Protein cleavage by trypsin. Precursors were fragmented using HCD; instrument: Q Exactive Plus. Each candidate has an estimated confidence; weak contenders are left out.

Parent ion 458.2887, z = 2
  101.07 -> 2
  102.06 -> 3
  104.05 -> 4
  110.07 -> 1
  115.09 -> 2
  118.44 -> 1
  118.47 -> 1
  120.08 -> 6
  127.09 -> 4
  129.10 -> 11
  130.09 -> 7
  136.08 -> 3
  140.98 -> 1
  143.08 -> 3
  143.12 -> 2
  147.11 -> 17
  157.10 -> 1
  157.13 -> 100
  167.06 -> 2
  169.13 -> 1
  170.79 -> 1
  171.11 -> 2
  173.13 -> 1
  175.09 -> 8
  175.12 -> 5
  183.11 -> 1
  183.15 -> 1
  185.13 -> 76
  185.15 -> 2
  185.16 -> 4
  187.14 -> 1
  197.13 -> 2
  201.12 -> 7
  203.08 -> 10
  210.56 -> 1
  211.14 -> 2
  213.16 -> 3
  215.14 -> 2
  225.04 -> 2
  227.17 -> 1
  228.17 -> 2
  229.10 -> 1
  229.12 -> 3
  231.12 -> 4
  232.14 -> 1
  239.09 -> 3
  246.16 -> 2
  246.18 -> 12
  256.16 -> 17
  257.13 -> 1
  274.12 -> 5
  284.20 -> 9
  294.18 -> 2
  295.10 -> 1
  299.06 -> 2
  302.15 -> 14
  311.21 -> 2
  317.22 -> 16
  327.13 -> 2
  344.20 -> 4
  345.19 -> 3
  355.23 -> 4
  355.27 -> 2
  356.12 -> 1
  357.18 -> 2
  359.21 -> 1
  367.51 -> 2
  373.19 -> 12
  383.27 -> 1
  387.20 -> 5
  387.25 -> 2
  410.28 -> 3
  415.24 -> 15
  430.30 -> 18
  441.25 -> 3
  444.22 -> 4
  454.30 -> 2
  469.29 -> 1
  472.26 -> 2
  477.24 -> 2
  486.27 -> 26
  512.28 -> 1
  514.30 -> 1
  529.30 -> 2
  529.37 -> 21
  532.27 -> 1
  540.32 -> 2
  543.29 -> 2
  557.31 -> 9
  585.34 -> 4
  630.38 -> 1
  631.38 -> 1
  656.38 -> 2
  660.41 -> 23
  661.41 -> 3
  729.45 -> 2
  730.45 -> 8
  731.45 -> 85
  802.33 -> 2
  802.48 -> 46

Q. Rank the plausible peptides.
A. LAAMVLAVK
Conf.: secure, 99%
Next best: none found

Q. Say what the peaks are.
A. 104.05 is imm M; 115.09 is AA-CO internal; 129.10 is y1-H2O; 130.09 is y1-NH3; 143.08 is AA internal; 143.12 is AV-CO internal; 147.11 is y1; 157.13 is a2; 171.11 is AV internal; 175.09 is AM-CO internal; 185.13 is b2; 185.16 is VL-CO internal; 203.08 is AM internal; 213.16 is VL internal; 228.17 is a3; 231.12 is MV internal; 246.18 is y2; 256.16 is b3; 274.12 is AAM internal; 284.20 is VLA internal; 302.15 is AMV internal; 317.22 is y3; 344.20 is MVL internal; 359.21 is a4; 373.19 is AAMV internal; 383.27 is VLAV internal; 387.20 is b4; 415.24 is AMVL internal; 430.30 is y4; 486.27 is b5; 529.37 is y5; 660.41 is y6; 731.45 is y7; 802.48 is y8

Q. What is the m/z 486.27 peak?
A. The peak at m/z 486.27 is assigned to b5, which represents the first 5 residues (LAAMV), charge 1+.

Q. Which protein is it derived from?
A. Galactokinase (AXG93_2062s1390, A0A176VDW8), residues 388 to 396 (other genes whose proteins hold it: 1).

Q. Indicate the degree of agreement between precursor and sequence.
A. Theory gives m/z 458.2884; the error is then +0.6 ppm.